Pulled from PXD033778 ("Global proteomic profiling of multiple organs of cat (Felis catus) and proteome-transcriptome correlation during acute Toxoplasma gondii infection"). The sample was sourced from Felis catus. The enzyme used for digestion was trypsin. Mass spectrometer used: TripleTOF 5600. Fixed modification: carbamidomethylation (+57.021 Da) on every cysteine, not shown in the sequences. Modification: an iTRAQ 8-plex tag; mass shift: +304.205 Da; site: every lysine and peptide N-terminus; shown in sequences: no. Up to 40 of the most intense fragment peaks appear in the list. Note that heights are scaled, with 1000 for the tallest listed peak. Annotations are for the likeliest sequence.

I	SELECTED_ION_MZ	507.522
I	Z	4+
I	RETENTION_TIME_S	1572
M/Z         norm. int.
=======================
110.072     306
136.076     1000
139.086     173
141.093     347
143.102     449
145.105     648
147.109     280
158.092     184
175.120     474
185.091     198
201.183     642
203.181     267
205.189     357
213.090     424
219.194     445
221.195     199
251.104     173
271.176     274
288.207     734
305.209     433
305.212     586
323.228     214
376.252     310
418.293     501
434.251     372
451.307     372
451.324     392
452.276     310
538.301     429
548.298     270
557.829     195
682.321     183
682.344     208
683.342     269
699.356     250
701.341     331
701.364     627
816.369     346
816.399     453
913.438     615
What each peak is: {"y1+ +R": 175.12, "y2+ +L": 288.21, "y4+ +SY": 538.30, "y5+ +Y": 701.36, "y6+ +D": 816.40, "y7+ +P": 913.44, "b1+ +F": 452.28, "b3+ +DD": 682.34, "b4++ +K": 557.83, "y1-NH3+": 158.09, "y2-NH3+": 271.18, "y5-H2O+": 683.34, "Y immonium": 136.08, "cleaved tag": 305.21}
Peptide: FDDKPDYSYLR - almost certain, 99%
Mods: only the fixed ones; Elemental formula: C79[13C]14H139N21[15N]2O27; Theoretical neutral mass: 2026.0621 Da; Matched intensity: 42%; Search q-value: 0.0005